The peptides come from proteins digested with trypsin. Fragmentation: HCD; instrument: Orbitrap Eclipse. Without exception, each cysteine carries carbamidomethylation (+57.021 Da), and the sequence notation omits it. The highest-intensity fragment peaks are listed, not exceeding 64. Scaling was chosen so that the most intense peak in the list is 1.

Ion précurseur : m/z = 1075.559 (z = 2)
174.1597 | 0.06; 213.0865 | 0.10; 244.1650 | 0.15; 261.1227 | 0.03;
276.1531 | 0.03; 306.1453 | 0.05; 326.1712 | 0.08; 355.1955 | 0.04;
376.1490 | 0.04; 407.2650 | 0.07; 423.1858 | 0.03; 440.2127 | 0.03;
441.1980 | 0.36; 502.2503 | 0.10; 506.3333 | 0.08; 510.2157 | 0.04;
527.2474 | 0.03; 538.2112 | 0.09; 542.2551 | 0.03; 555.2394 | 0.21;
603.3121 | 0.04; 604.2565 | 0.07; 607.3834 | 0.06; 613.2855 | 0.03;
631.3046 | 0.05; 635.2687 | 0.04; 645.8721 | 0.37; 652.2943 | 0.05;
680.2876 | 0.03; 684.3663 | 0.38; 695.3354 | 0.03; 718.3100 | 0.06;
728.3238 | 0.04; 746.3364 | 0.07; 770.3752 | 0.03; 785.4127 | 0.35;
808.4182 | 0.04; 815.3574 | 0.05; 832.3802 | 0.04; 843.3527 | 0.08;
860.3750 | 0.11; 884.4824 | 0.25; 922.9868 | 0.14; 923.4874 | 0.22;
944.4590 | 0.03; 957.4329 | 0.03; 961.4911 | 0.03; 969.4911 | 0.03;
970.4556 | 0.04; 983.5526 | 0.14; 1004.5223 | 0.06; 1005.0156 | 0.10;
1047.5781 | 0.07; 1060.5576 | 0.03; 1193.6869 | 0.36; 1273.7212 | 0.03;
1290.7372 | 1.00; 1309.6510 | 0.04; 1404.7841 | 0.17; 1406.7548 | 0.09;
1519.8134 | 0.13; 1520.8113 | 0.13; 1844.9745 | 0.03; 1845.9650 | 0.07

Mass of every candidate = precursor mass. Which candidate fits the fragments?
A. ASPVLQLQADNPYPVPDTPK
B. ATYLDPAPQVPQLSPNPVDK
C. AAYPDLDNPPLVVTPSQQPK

C, which is AAYPDLDNPPLVVTPSQQPK.

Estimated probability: 99%
Fragment annotation:
m/z 1290.74: y_12
m/z 684.37: y_6
m/z 645.87: y_12++
m/z 441.20: internal PDLD
m/z 1193.69: y_11
m/z 785.41: y_7
m/z 884.48: y_8
m/z 923.49: y_17++ isotope
m/z 555.24: internal PDLDN
m/z 1404.78: y_13
m/z 244.17: y_2
m/z 983.55: y_9
m/z 922.99: y_17++
m/z 1520.81: y_14 isotope
m/z 1519.81: y_14
m/z 860.38: b_8
m/z 1005.02: y_18++ isotope
m/z 213.09: internal PD
m/z 843.35: b_8-NH3
m/z 326.17: internal PDL
m/z 506.33: internal PPLVV
m/z 1845.97: y_17 isotope
m/z 407.27: internal PPLV
m/z 746.34: b_7
m/z 607.38: internal PPLVVT
m/z 1004.52: y_18++
m/z 631.30: b_6
m/z 652.29: internal PDLDNP
m/z 306.15: b_3
m/z 376.15: internal YPD
m/z 355.20: y_3-NH3
m/z 603.31: a_6
m/z 728.32: b_7-H2O
m/z 832.38: a_8
m/z 1844.97: y_17
m/z 440.21: internal LDNP
m/z 261.12: internal YP
m/z 1273.72: y_12-NH3
m/z 957.43: b_9